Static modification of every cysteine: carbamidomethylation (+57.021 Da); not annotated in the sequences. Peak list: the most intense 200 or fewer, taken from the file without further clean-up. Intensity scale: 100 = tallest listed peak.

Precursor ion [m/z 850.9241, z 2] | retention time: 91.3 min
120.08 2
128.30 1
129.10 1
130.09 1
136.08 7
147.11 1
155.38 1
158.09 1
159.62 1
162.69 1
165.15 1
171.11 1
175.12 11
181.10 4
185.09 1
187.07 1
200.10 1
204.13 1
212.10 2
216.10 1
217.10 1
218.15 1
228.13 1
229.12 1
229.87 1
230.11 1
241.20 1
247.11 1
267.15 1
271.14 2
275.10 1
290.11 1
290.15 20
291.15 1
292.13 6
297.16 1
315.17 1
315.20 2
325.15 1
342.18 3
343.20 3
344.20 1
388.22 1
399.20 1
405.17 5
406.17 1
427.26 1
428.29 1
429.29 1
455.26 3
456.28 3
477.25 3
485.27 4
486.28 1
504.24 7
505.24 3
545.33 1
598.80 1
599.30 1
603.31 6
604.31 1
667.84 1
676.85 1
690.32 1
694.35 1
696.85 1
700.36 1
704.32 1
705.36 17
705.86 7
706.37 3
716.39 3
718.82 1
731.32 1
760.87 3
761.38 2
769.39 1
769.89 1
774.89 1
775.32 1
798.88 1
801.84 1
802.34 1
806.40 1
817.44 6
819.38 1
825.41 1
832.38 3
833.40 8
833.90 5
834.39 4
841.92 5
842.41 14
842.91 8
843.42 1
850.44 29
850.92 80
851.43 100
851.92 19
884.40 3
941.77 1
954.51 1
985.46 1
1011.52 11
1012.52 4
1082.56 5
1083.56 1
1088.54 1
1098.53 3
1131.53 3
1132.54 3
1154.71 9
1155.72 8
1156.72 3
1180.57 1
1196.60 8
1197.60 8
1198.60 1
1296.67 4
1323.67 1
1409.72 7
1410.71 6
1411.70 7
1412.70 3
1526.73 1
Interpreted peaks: {"175.12": "y1", "290.15": "y2", "405.17": "y3", "504.24": "y4", "603.31": "y5", "716.39": "y6", "817.44": "y7", "954.51": "y8", "1011.52": "y9", "1082.56": "y10", "1196.60": "y11", "598.80": "y11++", "676.85": "y13++", "1409.72": "y14", "705.36": "y14++", "769.39": "y15++", "292.13": "b2", "690.32": "b7", "884.40": "b9", "985.46": "b10", "1098.53": "b11", "599.30": "b12++", "1296.67": "b13", "1411.70": "b14", "1526.73": "b15", "158.09": "y1-NH3", "667.84": "y13-H2O++", "696.85": "y14-NH3++", "760.87": "y15-NH3++", "275.10": "b2-NH3", "1180.57": "b12-NH3", "841.92": "p-H2O++", "842.41": "p-NH3++", "850.92": "p++", "271.14": "int GVN", "342.18": "int QGGV", "136.08": "imm(Y)", "291.15": "y2 13C", "406.17": "y3 13C", "505.24": "y4 13C", "604.31": "y5 13C", "705.86": "y14++ 13C", "706.37": "y14++ 13C2", "769.89": "y15++ 13C", "842.91": "p-NH3++ 13C", "843.42": "p-NH3++ 13C2", "851.43": "p++ 13C", "851.92": "p++ 13C2", "1012.52": "y9 13C", "1083.56": "y10 13C", "1197.60": "y11 13C", "1198.60": "y11 13C2", "1410.71": "y14 13C", "1412.70": "b14 13C"}
Best match: YQGGVNAGHTIVVDDR (confidence 0.99)
Modified residues: none
Elemental formula: C72H113N23O25
Precursor error: +3.4 ppm
Backbone bonds with an ion: 14 of 15
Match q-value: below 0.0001
Precursor neutral mass: 1699.834 Da
Stretches of unproven order: G4-V5

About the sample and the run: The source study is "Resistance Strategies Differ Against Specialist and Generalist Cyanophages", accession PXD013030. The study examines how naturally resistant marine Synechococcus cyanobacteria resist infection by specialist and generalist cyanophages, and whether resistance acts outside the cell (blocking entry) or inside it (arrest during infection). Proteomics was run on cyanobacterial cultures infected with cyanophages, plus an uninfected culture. Sample details: organism: Synechococcus; treatment: cyanophage infection. The proteins were cleaved with trypsin. Spectra were acquired by HCD fragmentation; the instrument was Q Exactive.